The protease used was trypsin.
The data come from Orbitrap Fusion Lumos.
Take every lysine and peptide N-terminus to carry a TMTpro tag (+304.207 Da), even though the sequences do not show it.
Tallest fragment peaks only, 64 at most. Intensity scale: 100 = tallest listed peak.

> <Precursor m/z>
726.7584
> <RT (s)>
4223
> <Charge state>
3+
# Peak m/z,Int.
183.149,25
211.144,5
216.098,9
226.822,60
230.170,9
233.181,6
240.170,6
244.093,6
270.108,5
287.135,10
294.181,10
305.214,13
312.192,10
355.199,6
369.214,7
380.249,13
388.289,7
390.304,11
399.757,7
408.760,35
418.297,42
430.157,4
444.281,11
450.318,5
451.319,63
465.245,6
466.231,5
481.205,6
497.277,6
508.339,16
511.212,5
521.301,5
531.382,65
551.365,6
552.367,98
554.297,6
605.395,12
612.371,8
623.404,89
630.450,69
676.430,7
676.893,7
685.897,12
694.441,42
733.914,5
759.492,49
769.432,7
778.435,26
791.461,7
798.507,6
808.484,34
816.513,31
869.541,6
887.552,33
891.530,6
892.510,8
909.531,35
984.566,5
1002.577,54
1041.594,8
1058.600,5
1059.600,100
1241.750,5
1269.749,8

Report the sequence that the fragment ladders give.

At charge 3+, a precursor m/z of 726.7584 gives a neutral mass of 2177.253 Da.

y ladder, read from the C-terminal end, beginning with water plus a proton (19.018):
y1 451.319: +432.301 = K(+304.21)
y2 552.367: +101.048 = T
y3 623.404: +71.037 = A
y4 694.441: +71.037 = A
y5 808.484: +114.043 = N
y6 909.531: +101.047 = T
End of the y ladder to MH+: 1268.73 = an unread stretch

From a start of one proton (1.007), the b ions read from the N-terminal end:
b1 418.297: +417.290 = L/I with the terminal +304.21
b2 531.382: +113.085 = L/I
b3 630.450: +99.068 = V
b4 759.492: +129.042 = E
b5 816.513: +57.021 = G
b6 887.552: +71.039 = A
b7 1002.577: +115.025 = tentatively D
b8 1059.600: +57.023 = G

From b 1059.600, y 909.531 and the neutral mass: 210.14 = maybe L/I + P; order not shown

Putting the steps together: LLVEGA[gap 115.025]G[gap 210.14]TNAATK. This is not a full sequence. L = Leu or Ile.

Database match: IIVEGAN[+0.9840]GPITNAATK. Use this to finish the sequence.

Gap 115.025 -> N[+0.9840] (115.027)
Gap 210.14 -> PI (210.137)
Calculated mass 2177.255 Da; observed 2177.253 Da.

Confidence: 0.99
Annotated peaks:
| m/z | ion |
|---|---|
| 1059.60 | b8 |
| 552.37 | y2 |
| 623.40 | y3 |
| 630.45 | b3 |
| 531.38 | b2 |
| 451.32 | y1 |
| 1002.58 | b7 |
| 759.49 | b4 |
| 418.30 | b1 |
| 694.44 | y4 |
| 909.53 | y6 |
| 808.48 | y5 |
| 887.55 | b6 |
| 816.51 | b5 |
| 183.15 | int(PI-28) |
| 305.21 | intact tag |
| 605.40 | y3-18 |
| 390.30 | a1 |
| 287.14 | int(TNA) |
| 312.19 | int(PIT) |
| 294.18 | int(PIT-18) |
| 216.10 | int(TN) |
| 892.51 | y6-17 |
| 1041.59 | b8-18 |
| 676.43 | y4-18 |
| 369.21 | int(GPIT) |
| 791.46 | y5-17 |
| 244.09 | int(GAN[+0.9840]) |
| 798.51 | b5-18 |
| 869.54 | b6-18 |
| 211.14 | int(PI) |
| 984.57 | b7-18 |
| 270.11 | int(N[+0.9840]GP) |